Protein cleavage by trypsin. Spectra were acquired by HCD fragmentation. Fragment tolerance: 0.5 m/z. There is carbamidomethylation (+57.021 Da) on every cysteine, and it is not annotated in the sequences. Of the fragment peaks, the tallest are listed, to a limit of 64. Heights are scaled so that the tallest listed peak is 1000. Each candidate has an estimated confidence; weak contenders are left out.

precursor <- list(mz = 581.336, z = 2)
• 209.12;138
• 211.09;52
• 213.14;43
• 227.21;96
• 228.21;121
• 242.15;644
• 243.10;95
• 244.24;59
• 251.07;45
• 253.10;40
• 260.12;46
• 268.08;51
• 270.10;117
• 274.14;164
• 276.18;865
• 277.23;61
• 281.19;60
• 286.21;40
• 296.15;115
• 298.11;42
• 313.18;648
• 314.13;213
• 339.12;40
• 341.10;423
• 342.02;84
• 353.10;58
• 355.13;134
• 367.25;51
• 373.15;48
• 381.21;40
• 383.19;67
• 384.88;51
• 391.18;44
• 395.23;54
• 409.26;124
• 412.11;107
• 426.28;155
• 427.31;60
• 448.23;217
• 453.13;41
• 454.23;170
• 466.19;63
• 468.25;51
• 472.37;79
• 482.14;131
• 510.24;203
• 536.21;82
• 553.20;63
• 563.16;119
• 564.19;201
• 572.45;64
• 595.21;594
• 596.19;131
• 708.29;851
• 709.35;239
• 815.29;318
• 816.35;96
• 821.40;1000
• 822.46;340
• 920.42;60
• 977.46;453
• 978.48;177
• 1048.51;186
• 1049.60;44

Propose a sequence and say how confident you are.
LAGVILFGDTR
Confidence: high, 99%

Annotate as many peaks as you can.
b3 = 242.15; y2 = 276.18; y5++ = 298.11; a4 = 313.18; b4 = 341.10; y6++ = 355.13; y3-H2O = 373.15; y3 = 391.18; a5 = 426.28; y4 = 448.23; b5 = 454.23; prec-H2O++ = 572.45; y5 = 595.21; y5 iso1 = 596.19; y6 = 708.29; y6 iso1 = 709.35; y7 = 821.40; y7 iso1 = 822.46; y8 = 920.42; y9 = 977.46; y9 iso1 = 978.48; y10 = 1048.51; y10 iso1 = 1049.60